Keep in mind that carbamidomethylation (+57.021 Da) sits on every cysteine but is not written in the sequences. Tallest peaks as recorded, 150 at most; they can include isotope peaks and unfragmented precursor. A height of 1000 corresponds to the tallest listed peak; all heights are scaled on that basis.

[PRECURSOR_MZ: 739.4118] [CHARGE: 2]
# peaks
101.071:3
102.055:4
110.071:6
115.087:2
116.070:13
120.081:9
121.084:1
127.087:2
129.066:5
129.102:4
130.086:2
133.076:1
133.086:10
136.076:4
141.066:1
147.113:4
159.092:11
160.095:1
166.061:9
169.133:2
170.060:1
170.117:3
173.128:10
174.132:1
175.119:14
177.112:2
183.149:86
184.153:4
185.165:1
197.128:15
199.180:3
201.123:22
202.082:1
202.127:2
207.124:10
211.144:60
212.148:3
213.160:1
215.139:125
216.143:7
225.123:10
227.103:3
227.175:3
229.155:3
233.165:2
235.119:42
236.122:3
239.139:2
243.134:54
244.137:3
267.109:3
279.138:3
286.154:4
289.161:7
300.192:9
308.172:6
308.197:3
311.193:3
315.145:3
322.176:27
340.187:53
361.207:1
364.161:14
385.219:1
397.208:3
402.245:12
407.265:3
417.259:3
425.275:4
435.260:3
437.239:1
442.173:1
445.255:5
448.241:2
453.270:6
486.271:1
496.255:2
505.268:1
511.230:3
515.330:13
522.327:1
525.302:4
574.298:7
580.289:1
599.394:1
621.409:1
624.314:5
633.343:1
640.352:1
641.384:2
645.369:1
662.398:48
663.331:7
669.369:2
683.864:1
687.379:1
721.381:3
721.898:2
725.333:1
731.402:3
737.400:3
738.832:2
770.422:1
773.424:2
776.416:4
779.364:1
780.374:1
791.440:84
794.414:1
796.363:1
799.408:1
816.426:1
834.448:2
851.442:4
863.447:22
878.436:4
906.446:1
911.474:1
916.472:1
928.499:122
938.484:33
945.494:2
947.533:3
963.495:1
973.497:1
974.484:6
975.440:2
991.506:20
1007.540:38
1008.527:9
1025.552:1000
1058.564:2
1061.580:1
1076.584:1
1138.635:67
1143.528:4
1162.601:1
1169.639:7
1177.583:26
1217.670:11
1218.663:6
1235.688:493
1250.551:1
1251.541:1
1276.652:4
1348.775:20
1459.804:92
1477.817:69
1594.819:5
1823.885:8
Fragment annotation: 175.12 (y1), 289.16 (y2), 402.25 (y3), 515.33 (y4), 662.40 (y5), 791.44 (y6), 928.50 (y7), 1025.55 (y8), 1138.64 (y9), 1235.69 (y10), 1348.78 (y11), 243.13 (b2), 340.19 (b3), 453.27 (b4), 687.38 (b6), 816.43 (b7), 963.50 (b8), 1076.58 (b9), 385.22 (y3-NH3), 645.37 (y5-NH3), 773.42 (y6-H2O), 911.47 (y7-NH3), 1007.54 (y8-H2O), 1008.53 (y8-NH3), 1217.67 (y10-H2O), 225.12 (b2-H2O), 322.18 (b3-H2O), 435.26 (b4-H2O), 669.37 (b6-H2O), 1058.56 (b9-H2O), 102.06 (a1), 215.14 (a2), 425.28 (a4), 1477.82 (parent), 183.15 (internal-IP-CO), 199.18 (internal-IL-CO), 207.12 (internal-PH-CO), 211.14 (internal-IP), 227.18 (internal-IL), 235.12 (internal-PH), 267.11 (internal-HE), 308.20 (internal-PLP), 364.16 (internal-PHE), 445.26 (internal-PLPH), 511.23 (internal-PHEF), 574.30 (internal-PLPHE), 624.31 (internal-PHEFI), 737.40 (internal-PHEFIL), 110.07 (imm H), 120.08 (imm F), 121.08 (imm F M+1), 184.15 (internal-IP-CO M+1), 212.15 (internal-IP M+1), 216.14 (a2 M+1), 236.12 (internal-PH M+1), 244.14 (b2 M+1), 1218.66 (y10-H2O M+1)
Best candidate: EIPLPHEFILNR, confident
Molecular formula: C69H108N18O18 | Matched intensity: 84% | Backbone bonds with an ion: 11 of 11 | Neutral mass: 1476.809 Da | Residues the ladder does not order: none

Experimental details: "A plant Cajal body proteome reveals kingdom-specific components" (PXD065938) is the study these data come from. The origin of the sample is Nicotiana benthamiana. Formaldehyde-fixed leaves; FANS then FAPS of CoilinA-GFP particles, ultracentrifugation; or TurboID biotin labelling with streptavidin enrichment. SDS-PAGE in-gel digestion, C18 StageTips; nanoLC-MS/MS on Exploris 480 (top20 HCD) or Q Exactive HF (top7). Sample conditions: material: leaf nuclear fractions and isolated Cajal bodies; extract: fluorescence-activated sorted nuclei and particles, crosslink reversed; method: label-free, Orbitrap Exploris 480, top20 HCD; pooled peak list. Proteins were cut into peptides with trypsin. Peaks come from MaxQuant's processed lists, in which most multiply charged fragments are given as 1+.